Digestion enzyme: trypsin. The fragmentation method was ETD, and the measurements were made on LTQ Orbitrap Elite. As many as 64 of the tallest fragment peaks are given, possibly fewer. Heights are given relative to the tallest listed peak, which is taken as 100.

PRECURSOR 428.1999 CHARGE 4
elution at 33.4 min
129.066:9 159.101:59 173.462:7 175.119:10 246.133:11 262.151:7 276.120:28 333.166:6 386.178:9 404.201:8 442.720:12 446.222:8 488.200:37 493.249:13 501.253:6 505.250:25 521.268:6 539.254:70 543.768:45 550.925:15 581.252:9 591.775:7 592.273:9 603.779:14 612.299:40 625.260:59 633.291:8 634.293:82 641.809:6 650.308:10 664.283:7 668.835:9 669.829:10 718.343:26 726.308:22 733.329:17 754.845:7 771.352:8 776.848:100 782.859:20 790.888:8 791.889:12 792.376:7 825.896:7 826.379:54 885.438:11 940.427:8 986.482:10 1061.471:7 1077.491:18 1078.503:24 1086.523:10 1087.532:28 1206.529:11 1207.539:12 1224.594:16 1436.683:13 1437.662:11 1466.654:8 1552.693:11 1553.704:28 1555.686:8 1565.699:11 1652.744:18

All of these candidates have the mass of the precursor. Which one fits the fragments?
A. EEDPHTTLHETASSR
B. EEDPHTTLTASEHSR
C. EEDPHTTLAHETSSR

Answer: A
Matches (c and z ions) = 27 for A, 19 for B and 20 for C.

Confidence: 0.99
Peak assignments: y1 175.119, y2 262.151, y5 521.268, y6 650.308, z1 159.101, z2 246.133, z3 333.166, z4 404.201, z5 505.250, z6 634.293, z7 771.352, z7²⁺ 386.178, z8²⁺ 442.720, z9²⁺ 493.249, z10 1086.523, z10²⁺ 543.768, z11²⁺ 612.299, z13²⁺ 718.343, z14²⁺ 782.859, c2 276.120, c4 488.200, c5 625.260, c6 726.308, c8 940.427, c9 1077.491, c9²⁺ 539.254, c10 1206.529, c10²⁺ 603.779, c13²⁺ 733.329, c14 1552.693, c14²⁺ 776.848, z8+H 885.438, z11+H 1224.594, z13+H 1436.683, c10 M+1 1207.539